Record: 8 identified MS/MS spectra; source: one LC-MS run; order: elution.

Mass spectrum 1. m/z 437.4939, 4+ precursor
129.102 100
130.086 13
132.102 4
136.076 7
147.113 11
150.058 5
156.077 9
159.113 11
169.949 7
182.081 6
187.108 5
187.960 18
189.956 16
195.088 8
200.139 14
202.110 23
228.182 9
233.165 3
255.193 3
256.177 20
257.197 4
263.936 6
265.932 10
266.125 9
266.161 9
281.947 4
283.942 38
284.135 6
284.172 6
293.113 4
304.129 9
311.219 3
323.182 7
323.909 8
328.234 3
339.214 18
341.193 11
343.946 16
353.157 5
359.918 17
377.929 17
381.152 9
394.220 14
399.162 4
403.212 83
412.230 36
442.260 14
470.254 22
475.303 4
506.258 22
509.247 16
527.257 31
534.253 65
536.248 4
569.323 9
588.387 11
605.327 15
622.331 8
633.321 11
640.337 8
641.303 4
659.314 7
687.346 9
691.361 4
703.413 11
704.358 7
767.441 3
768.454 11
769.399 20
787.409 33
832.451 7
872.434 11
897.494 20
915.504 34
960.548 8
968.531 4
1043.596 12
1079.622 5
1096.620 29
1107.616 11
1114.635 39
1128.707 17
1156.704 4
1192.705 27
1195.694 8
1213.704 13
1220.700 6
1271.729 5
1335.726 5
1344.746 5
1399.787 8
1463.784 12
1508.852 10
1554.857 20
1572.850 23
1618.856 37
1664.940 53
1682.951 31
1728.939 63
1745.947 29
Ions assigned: y1 = 147.113 | y2 = 284.172 | y3 = 341.193 | y4 = 412.230 | y5 = 527.257 | y6 = 640.337 | y7 = 787.409 | y8 = 915.504 | y9 = 1043.596 | y10 = 1114.635 | y11 = 1213.704 | y12 = 1344.746 | b2 = 256.177 | b3 = 403.212 | b3++ = 202.110 | b4 = 534.253 | b5 = 633.321 | b6 = 704.358 | b7 = 832.451 | b8 = 960.548 | b9 = 1107.616 | b10 = 1220.700 | b11 = 1335.726 | b13 = 1463.784 | y1-H2O = 129.102 | y1-NH3 = 130.086 | y2-H2O = 266.161 | y3-H2O = 323.182 | y4-H2O = 394.220 | y5-H2O = 509.247 | y6-H2O = 622.331 | y7-H2O = 769.399 | y8-H2O = 897.494 | y10-H2O = 1096.620 | y11-H2O = 1195.694 | y14-H2O = 1572.850 | b3-CH4SO = 339.214 | b4-CH4SO = 470.254 | b5-CH4SO = 569.323 | b7-CH4SO = 768.454 | b10-CH4SO = 1156.704 | b11-CH4SO = 1271.729 | b13-CH4SO = 1399.787 | a2 = 228.182 | a4 = 506.258 | a5 = 605.327 | a9 = 1079.622 | a10 = 1192.705 | internal-GH = 195.088 | internal-AK = 200.139 | internal-KK = 257.197 | internal-AGH = 266.125 | internal-AKK = 328.234 | internal-DAGH = 381.152 | internal-AKKF = 475.303
Possible peptides:
1. RVM(+15.99)MVAKKFLDAGHK - 99%
Molecular formula: C77H131N23O19S2

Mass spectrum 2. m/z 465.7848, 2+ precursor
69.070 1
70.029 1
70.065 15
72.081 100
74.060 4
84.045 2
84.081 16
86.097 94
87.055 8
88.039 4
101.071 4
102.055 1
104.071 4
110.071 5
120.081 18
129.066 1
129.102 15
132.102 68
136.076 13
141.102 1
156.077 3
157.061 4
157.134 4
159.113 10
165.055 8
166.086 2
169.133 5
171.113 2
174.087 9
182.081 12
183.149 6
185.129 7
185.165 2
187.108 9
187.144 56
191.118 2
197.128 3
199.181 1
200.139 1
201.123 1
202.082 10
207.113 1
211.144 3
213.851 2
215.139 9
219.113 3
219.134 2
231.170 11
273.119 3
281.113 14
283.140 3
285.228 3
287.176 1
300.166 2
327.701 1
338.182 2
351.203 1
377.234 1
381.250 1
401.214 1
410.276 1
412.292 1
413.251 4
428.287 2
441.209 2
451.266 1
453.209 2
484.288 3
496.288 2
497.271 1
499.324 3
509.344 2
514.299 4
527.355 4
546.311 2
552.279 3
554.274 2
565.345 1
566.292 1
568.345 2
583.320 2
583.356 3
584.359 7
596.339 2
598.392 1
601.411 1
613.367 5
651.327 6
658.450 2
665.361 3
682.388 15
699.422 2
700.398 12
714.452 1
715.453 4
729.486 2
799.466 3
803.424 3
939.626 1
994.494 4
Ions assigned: y1 = 132.102 | y2 = 231.170 | y6 = 658.450 | y7 = 729.486 | b2 = 202.082 | b3 = 273.119 | b4 = 401.214 | b5 = 514.299 | b6 = 613.367 | b7 = 700.398 | b8 = 799.466 | b5-H2O = 496.288 | b5-NH3 = 497.271 | b6-NH3 = 596.339 | b7-H2O = 682.388 | a1 = 87.055 | a2 = 174.087 | internal-VS-CO = 159.113 | internal-VS = 187.108 | internal-AK = 200.139 | internal-AKLV = 412.292 | internal-KLVS = 428.287 | Imm-V = 72.081 | Imm-K-NH3 = 84.081 | Imm-L/I = 86.097
Possible peptides:
1. NSAKLVSVL - 99%
Molecular formula: C41H75N11O13

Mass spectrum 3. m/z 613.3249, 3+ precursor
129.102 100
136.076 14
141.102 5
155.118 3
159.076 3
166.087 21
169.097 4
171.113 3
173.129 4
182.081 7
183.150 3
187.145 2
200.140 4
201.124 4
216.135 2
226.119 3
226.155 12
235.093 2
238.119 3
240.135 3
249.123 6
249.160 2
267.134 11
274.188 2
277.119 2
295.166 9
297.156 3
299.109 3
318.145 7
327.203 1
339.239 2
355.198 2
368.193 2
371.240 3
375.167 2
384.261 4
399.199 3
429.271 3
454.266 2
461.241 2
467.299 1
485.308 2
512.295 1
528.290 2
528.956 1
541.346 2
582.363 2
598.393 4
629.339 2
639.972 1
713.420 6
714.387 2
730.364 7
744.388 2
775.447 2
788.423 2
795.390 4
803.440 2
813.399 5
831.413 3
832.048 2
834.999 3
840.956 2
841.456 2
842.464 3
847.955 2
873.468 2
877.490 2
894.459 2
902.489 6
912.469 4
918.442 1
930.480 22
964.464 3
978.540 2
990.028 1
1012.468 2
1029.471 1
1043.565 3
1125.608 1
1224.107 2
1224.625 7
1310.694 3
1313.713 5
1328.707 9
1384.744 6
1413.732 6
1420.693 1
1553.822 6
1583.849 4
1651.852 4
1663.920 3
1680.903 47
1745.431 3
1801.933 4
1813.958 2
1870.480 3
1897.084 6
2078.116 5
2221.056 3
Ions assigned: y1 = 166.087 | y2 = 267.134 | b2 = 200.140 | b4 = 384.261 | b5 = 485.308 | b6 = 598.393 | b7 = 713.420 | b8 = 842.464 | b12++ = 629.339 | b13 = 1328.707 | b14++ = 714.387 | y2-H2O = 249.123 | b5-H2O = 467.299 | b13-H2O = 1310.694 | b16-H2O = 1553.822
Possible peptides:
1. KAALTIDEKGTEAVGSTF - 99%
Molecular formula: C80H132N20O29
Likely co-fragmented peptide: GKSYLYFTQFKAEVR [z=3] - y2 = 274.188 | y7 = 877.490 | y8 = 978.540 | y9 = 1125.608 | y13 = 1651.852

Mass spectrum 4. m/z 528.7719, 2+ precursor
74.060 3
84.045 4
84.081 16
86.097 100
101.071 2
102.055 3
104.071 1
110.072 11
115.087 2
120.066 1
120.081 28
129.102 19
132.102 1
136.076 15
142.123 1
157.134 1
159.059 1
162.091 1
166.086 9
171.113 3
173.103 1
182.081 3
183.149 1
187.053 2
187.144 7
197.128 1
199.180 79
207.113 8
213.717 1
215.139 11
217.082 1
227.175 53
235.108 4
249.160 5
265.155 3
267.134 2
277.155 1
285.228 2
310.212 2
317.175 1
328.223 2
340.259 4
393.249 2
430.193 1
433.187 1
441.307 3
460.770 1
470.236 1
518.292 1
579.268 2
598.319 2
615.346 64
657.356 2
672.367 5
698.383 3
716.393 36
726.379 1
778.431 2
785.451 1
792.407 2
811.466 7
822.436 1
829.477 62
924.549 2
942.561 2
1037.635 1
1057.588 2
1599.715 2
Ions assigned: y1 = 166.086 | y2 = 265.155 | y3 = 393.249 | y7 = 822.436 | b2 = 235.108 | a2 = 207.113 | Imm-E-H2O = 84.045 | Imm-K-NH3 = 84.081 | Imm-E = 102.055 | Imm-F = 120.081
Possible peptides:
1. FSSENVKVF - 90%
Molecular formula: C49H73N11O15
Likely co-fragmented peptide: IIITPTREL [z=2] - y1 = 132.102 | b2 = 227.175 | b3 = 340.259 | b4 = 441.307 | y4 = 518.292 | y5 = 615.346 | y6 = 716.393 | y7 = 829.477 | b8 = 924.549 | y8 = 942.561

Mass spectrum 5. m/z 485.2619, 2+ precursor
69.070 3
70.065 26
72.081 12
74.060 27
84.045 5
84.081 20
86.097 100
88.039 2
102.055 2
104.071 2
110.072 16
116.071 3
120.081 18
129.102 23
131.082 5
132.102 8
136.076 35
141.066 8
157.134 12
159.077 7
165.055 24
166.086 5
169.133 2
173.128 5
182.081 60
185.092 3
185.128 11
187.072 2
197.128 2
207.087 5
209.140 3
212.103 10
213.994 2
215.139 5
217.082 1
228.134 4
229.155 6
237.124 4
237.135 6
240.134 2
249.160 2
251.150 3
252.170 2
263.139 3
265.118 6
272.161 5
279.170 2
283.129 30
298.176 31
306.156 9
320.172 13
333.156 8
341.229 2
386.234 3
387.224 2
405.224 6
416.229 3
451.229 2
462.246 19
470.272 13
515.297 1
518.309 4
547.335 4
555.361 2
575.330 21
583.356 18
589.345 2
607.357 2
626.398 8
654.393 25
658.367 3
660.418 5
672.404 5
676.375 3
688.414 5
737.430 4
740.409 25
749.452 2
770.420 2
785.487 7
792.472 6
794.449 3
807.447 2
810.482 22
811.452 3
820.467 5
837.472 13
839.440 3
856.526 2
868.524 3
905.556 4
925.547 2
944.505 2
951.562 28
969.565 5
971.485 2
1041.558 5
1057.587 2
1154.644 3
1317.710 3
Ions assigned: y1 = 166.086 | y2 = 279.170 | y3 = 416.229 | y4 = 515.297 | y6 = 740.409 | y7 = 811.452 | b2 = 159.077 | b2-H2O = 141.066 | b3-H2O = 212.103 | a2 = 131.082 | internal-PQVH = 462.246 | internal-PQVHI = 575.330 | Imm-P = 70.065 | Imm-V = 72.081 | Imm-Q-NH3 = 84.045 | Imm-L/I = 86.097 | Imm-H = 110.072 | Imm-F = 120.081
Possible peptides:
1. ASAPQVHIF - 99%
Molecular formula: C45H68N12O12

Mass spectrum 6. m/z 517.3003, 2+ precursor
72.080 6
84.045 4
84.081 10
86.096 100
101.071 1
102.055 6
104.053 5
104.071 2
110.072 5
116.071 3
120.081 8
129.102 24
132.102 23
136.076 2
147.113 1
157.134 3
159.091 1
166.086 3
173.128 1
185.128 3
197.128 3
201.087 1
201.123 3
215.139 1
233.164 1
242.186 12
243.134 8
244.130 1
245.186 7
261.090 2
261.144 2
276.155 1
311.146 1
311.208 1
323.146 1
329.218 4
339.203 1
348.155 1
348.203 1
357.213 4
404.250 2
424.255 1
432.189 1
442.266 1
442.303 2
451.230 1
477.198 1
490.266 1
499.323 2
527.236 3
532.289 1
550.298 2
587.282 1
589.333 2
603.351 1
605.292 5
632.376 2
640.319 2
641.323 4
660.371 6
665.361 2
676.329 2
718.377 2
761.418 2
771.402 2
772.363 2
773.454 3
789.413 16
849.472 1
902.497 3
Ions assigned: y1 = 132.102 | y2 = 245.186 | y7 = 849.472 | b2 = 185.128 | b4 = 442.266 | b5 = 589.333 | b6 = 660.371 | b7 = 789.413 | b8 = 902.497 | b4-H2O = 424.255 | b7-H2O = 771.402 | a2 = 157.134 | a6 = 632.376 | a7 = 761.418 | internal-AE = 201.087 | internal-EI-CO = 215.139 | internal-EI = 243.134 | internal-EFA = 348.155 | internal-EFAE = 477.198 | Imm-E-H2O = 84.045 | Imm-K-NH3 = 84.081 | Imm-L/I = 86.096 | Imm-E = 102.055 | Imm-F = 120.081
Possible peptides:
1. LAKEFAEIL - 99%
Molecular formula: C49H80N10O14

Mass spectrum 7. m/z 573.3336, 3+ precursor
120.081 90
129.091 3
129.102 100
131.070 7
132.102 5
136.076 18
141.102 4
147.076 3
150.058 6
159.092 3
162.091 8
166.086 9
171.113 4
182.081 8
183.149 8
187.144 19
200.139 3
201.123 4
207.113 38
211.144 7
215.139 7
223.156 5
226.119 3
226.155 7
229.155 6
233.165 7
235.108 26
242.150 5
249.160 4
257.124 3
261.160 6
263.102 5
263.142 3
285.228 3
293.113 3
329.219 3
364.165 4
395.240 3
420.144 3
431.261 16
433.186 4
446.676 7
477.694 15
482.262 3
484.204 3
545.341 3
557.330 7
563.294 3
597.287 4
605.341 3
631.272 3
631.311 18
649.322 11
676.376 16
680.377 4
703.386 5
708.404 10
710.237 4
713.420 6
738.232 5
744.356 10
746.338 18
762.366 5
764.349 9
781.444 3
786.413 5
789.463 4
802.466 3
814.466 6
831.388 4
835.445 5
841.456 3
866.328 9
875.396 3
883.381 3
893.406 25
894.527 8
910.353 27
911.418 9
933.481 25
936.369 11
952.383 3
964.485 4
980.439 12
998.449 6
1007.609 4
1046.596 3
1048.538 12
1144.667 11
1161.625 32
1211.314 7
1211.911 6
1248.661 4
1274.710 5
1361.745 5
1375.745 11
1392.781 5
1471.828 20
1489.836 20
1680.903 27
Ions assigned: y2 = 229.155 | y11++ = 557.330 | b2 = 211.144 | b6 = 605.341 | b7 = 676.376 | b8 = 789.463 | b11 = 1046.596 | b12 = 1161.625 | b13 = 1274.710 | b14 = 1361.745 | b15 = 1489.836 | b15-H2O = 1471.828 | a2 = 183.149
Possible peptides:
1. LPASVHALTGVDLSKIP - 85%
2. something else - 15%
Molecular formula: C78H132N20O23

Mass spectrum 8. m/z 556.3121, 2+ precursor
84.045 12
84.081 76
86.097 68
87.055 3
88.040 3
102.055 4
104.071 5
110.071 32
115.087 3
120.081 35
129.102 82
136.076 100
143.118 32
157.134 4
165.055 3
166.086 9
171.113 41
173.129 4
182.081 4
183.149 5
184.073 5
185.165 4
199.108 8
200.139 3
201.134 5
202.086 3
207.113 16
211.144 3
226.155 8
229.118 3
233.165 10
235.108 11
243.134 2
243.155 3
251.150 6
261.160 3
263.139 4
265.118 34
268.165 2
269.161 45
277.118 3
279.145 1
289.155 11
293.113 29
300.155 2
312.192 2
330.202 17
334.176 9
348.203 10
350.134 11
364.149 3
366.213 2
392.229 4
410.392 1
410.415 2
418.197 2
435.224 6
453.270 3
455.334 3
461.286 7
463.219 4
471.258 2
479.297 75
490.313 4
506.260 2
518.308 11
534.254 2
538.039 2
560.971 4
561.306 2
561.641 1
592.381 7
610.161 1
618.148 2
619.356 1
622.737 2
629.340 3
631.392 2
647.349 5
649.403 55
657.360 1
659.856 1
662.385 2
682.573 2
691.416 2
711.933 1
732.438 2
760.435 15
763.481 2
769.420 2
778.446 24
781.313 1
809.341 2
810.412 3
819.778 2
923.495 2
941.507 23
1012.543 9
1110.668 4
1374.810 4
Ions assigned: y2 = 269.161 | y4 = 479.297 | y5 = 592.381 | y6 = 649.403 | y7 = 778.446 | y8 = 941.507 | y8++ = 471.258 | y9 = 1012.543 | b2 = 171.113 | b3 = 334.176 | b4 = 463.219 | y2-H2O = 251.150 | y4-H2O = 461.286 | y7-H2O = 760.435 | y8-H2O = 923.495 | a2 = 143.118 | a4 = 435.224 | internal-LP-CO = 183.149 | internal-AY-CO = 207.113 | internal-LP = 211.144 | internal-AY = 235.108 | internal-YE-CO = 265.118 | internal-GLP = 268.165 | internal-YE = 293.113 | internal-EGL = 300.155 | internal-PLH = 348.203 | internal-YEG = 350.134 | internal-AYE = 364.149 | Imm-E-H2O = 84.045 | Imm-L/I = 86.097 | Imm-E = 102.055 | Imm-H = 110.071 | Imm-Y = 136.076
Possible peptides:
1. VAYEGLPLHL - 99%
Molecular formula: C53H82N12O14

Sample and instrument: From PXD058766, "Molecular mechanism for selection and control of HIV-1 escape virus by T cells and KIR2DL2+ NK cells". Organisms in this study: Homo sapiens and Human immunodeficiency virus 1. Enzyme: none (no digestion step). Mass spectrometer: Q Exactive HF.